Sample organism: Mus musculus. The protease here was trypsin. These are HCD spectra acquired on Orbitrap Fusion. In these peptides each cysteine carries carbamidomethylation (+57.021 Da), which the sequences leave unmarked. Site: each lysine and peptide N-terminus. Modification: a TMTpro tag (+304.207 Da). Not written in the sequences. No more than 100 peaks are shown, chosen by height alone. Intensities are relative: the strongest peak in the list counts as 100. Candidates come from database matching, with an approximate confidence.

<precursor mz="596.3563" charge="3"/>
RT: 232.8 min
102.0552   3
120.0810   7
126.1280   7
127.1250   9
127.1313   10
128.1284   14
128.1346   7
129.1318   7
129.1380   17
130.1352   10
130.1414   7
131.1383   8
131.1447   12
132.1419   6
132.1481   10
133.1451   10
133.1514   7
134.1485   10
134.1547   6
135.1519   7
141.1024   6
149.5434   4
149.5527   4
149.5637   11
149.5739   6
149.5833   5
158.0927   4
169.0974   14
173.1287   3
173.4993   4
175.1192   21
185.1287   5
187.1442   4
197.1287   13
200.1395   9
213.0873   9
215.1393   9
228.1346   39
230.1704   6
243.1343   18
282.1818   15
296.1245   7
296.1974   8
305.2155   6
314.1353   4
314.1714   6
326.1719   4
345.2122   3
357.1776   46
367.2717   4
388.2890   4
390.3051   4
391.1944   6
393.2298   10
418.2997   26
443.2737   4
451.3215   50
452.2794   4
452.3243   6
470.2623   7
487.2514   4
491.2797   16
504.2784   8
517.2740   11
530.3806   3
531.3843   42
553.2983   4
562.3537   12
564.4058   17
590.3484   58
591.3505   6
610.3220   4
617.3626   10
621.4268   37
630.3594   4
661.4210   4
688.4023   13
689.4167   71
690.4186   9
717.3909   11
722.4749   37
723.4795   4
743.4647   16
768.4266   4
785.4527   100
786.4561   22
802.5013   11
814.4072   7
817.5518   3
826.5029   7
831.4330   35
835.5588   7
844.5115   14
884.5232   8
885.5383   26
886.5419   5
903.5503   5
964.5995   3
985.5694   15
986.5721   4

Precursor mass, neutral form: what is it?
Take the m/z, subtract 1.00728, multiply what remains by 3, and you get 1786.047 Da.

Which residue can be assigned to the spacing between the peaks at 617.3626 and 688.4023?
The gap comes to 71.0397. The residue that fits is alanine (A), residue mass 71.0371.

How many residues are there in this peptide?
A total of 14 residues.

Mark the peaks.
y1+ = 175.1192, y3+ = 391.1944, y4+ = 504.2784, y5+ = 617.3626, y6+ = 688.4023, y7+ = 785.4527, y7++ = 393.2298, y8+ = 884.5232, y9+ = 985.5694, b2+ = 491.2797, b3+ = 590.3484, b4+ = 689.4167, b5+ = 802.5013, b6+ = 903.5503, y1-NH3+ = 158.0927, y4-NH3+ = 487.2514, y7-NH3+ = 768.4266, b6-H2O+ = 885.5383, a3+ = 562.3537, a4+ = 661.4210, int PAI = 282.1818, immonium E = 102.0552, tag ion = 305.2155, reporter ion = 126.1280, reporter ion = 127.1250, reporter ion = 127.1313, reporter ion = 128.1284, reporter ion = 128.1346, reporter ion = 129.1318, reporter ion = 129.1380, reporter ion = 130.1352, reporter ion = 130.1414, reporter ion = 131.1383, reporter ion = 131.1447, reporter ion = 132.1419, reporter ion = 132.1481, reporter ion = 133.1451, reporter ion = 133.1514, reporter ion = 134.1485, reporter ion = 134.1547, reporter ion = 135.1519, b3+ M+1 = 591.3505, b4+ M+1 = 690.4186, y7+ M+1 = 786.4561, b6-H2O+ M+1 = 886.5419, y9+ M+1 = 986.5721

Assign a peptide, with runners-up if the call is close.
EGVVITVPAIISER (99%)
Looks chimeric with: LLPDTINSINLDR (3+, m/z 596.68): y4+ = 517.2740, b2+ = 531.3843, y5+ = 630.3594, y6+ = 717.3909, b4+ = 743.4647, y7+ = 831.4330, b5+ = 844.5115